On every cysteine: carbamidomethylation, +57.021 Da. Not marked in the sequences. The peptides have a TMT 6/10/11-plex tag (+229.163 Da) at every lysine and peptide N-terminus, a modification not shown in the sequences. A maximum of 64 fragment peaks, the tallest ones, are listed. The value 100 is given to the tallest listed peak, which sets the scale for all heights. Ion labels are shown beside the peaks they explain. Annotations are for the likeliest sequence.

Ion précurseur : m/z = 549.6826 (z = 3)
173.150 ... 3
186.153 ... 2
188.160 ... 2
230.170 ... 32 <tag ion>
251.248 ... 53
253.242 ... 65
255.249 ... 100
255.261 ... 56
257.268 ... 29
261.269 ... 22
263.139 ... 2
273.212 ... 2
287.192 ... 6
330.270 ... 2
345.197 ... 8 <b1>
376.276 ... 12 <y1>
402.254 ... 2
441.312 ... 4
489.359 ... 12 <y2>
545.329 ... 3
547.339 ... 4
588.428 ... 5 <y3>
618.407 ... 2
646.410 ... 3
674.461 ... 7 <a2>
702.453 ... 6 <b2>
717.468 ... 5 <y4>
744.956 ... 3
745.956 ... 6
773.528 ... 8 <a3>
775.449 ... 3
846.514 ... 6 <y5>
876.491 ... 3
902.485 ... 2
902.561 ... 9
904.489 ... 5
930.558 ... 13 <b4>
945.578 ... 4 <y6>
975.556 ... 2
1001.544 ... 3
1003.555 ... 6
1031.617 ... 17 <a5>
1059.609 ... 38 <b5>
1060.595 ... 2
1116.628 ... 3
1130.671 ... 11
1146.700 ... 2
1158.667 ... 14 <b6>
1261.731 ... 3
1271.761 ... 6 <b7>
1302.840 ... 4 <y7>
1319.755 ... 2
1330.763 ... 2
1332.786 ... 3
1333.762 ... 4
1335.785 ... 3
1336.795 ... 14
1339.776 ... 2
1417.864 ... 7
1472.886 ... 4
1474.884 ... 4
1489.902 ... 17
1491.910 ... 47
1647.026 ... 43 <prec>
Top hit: DKVEEVLK
Conf.: 99%
Competing matches: -
Modified residues: only the fixed ones; Mass error: +2.2 ppm; Residues whose order the peaks leave open: none

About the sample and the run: The material is from Cyprinodon variegatus. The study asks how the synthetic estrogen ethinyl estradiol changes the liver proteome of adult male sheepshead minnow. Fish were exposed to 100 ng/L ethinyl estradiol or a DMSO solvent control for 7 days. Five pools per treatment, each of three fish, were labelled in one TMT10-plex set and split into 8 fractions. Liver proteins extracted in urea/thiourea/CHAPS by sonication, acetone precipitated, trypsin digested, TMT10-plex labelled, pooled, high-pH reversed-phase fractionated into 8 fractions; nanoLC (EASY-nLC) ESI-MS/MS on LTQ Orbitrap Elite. Conditions of this sample: run type: fraction series; material: liver; sex: male; TMT mix: 5 ethinyl estradiol 100 ng/L pools and 5 solvent control (DMSO) pools; time: 7 days exposure. Proteins were digested with trypsin. For these measurements the instrument was LTQ Orbitrap Elite.